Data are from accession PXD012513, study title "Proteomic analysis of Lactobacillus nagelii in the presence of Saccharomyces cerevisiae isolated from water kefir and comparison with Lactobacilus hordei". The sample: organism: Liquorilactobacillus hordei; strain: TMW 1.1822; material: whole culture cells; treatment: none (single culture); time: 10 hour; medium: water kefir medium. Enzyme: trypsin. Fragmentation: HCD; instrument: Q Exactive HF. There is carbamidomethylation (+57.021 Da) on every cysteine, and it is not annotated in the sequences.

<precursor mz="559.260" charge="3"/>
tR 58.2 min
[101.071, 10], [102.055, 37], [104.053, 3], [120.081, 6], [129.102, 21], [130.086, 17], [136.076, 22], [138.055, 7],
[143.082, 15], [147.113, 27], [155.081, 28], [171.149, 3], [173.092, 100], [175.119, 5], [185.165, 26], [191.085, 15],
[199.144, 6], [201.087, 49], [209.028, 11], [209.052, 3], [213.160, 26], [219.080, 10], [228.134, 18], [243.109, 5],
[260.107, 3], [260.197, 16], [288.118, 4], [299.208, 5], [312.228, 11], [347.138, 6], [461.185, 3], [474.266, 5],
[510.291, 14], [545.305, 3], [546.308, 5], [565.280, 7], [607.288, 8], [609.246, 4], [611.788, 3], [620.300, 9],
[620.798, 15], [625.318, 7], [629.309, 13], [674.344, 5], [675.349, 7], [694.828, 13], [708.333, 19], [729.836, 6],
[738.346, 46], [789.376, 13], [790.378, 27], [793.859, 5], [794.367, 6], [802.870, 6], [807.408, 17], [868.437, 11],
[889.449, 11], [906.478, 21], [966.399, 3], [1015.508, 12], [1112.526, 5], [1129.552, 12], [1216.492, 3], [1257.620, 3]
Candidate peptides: {"AESMQNFKDDSYLK": "almost certain"}
Modifications: none | Elemental formula: C72H110N18O26S | Explained intensity: 63% | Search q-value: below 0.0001 | Taxon: Liquorilactobacillus hordei | Residues whose order the peaks leave open: K8-D9, S11-Y12
Peaks accounted for:
mz,ion
101.071,Imm-Q
102.055,Imm-E
104.053,Imm-M
120.081,Imm-F
129.102,y1-18
130.086,y1-17
136.076,Imm-Y
147.113,y1
173.092,a2
191.085,int. SM-28
201.087,b2
219.080,int. SM
243.109,int. QN
260.107,int. MQ
260.197,y2
288.118,b3
347.138,int. SMQ
510.291,y4
565.280,y9(2+)
620.300,y10-18(2+)
620.798,y10-17(2+)
625.318,y5
629.309,y10(2+)
694.828,y11(2+)
729.836,y12-17(2+)
738.346,y12(2+)
793.859,y13-18(2+)
794.367,y13-18(2+) 13C
802.870,y13(2+)
868.437,y7
1015.508,y8
1112.526,y9-17
1129.552,y9
1257.620,y10
Likely interfering peptide: LVVVTGMSGAGK/2 at m/z 559.81, with b2 213.160, b3 312.228, y7 607.288, y8 708.333, y9 807.408